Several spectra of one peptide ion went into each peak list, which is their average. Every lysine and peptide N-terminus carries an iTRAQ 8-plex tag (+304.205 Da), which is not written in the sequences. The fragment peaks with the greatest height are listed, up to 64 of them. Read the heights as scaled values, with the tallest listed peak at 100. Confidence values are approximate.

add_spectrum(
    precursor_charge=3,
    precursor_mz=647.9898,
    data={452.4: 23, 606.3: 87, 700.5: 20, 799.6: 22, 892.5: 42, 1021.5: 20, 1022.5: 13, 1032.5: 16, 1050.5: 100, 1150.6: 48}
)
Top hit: NYNPVEEWFFHR
Assignment confidence: 90%
Mods: only the fixed ones | Monoisotopic mass: 1940.9476 Da | Backbone bonds with an ion: 4 of 11 | Protein: Chloroplast stem-loop binding protein of 41 kDa b, chloroplastic (CSP41B, Q9SA52) | Protein's organism: Arabidopsis thaliana | Order not fixed by the main ion series: N1-V5, F9-R12
Interpreted peaks: 606.3 y4, 1050.5 y7, 892.5 b5, 1021.5 b6, 1150.6 b7, 452.4 y6-H2O++, 1032.5 y7-H2O, 1022.5 b6 isotope

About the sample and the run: The sample was obtained from Arabidopsis thaliana. Fragmentation method: CID. Expect fragment mass errors of up to 0.5 m/z.